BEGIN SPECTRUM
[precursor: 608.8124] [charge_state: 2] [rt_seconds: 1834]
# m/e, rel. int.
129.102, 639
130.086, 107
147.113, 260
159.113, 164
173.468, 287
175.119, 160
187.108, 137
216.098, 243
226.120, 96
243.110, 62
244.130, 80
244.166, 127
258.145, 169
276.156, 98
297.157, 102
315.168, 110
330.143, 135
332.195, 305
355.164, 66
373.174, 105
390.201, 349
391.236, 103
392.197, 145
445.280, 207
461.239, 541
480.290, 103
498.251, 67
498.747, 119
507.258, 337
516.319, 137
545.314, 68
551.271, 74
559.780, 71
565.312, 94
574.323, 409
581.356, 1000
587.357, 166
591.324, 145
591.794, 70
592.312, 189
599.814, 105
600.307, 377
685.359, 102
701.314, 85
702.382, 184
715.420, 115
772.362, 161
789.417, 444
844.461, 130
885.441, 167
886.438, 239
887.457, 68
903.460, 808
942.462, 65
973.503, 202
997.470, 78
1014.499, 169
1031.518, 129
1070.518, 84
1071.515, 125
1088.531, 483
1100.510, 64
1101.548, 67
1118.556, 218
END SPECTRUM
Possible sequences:
1) KDEEQAALGQK - 99%
PTMs: none
Calculated monoisotopic mass: 1215.6095 Da
Error: +0.6 ppm
Bonds covered: 10 of 10
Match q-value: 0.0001
Protein match: Lysine-rich nucleolar protein 1 (KNOP1, Q1ED39)
Location: 189-199
Protein's organism: Homo sapiens
Measured neutral mass: 1215.610 Da
Residues the ladder does not order: none
Interpreted peaks: 147.113 is y1, 332.195 is y3, 445.280 is y4, 516.319 is y5, 587.357 is y6, 715.420 is y7, 844.461 is y8, 973.503 is y9, 1088.531 is y10, 244.130 is b2, 373.174 is b3, 701.314 is b6, 772.362 is b7, 885.441 is b8, 942.462 is b9, 1070.518 is b10, 129.102 is y1-18, 130.086 is y1-17, 258.145 is y2-17, 315.168 is y3-17, 1071.515 is y10-17, 226.120 is b2-18, 355.164 is b3-18, 599.814 is prec-18^2+, 600.307 is prec-17^2+
Looks chimeric with: VSQNSQLANEK, charge 2, m/z 609.31; its peaks: 187.108 is b2, 276.156 is y2, 390.201 is y3, 461.239 is y4, 574.323 is y5, 702.382 is y6, 789.417 is y7, 903.460 is y8, 1031.518 is y9, 1118.556 is y10

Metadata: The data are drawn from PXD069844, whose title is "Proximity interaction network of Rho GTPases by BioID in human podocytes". Organism of origin: Homo sapiens. Sample details: material: immortalized podocytes, streptavidin pulldown; treatment: BioID bait Cdc42; genotype: wild type. Protein digestion was performed with trypsin. The spectra were recorded on Orbitrap Fusion.